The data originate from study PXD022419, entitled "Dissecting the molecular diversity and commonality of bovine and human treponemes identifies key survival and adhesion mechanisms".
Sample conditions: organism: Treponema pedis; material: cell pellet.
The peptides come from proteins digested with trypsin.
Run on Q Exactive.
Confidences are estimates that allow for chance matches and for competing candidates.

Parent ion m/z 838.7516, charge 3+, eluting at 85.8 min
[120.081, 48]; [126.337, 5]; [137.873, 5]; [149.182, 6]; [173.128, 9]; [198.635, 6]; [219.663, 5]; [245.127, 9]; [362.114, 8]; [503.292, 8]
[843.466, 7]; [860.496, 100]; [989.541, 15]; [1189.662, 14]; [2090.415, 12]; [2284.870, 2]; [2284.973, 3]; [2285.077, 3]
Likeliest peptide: C[Carbamidomethyl]NSIDFGDFGLVSLEPFLLTNR
Conf.: uncertain, 60%
Runners-up: none in contention
Identified fragments:
[120.081, 48] imm F; [126.337, 5] unassigned; [137.873, 5] unassigned; [149.182, 6] unassigned; [173.128, 9] unassigned; [198.635, 6] unassigned; [219.663, 5] unassigned; [245.127, 9] int. PF; [362.114, 8] b3; [503.292, 8] y4
[843.466, 7] y7-NH3; [860.496, 100] y7; [989.541, 15] y8; [1189.662, 14] y10; [2090.415, 12] unassigned; [2284.870, 2] unassigned; [2284.973, 3] unassigned; [2285.077, 3] unassigned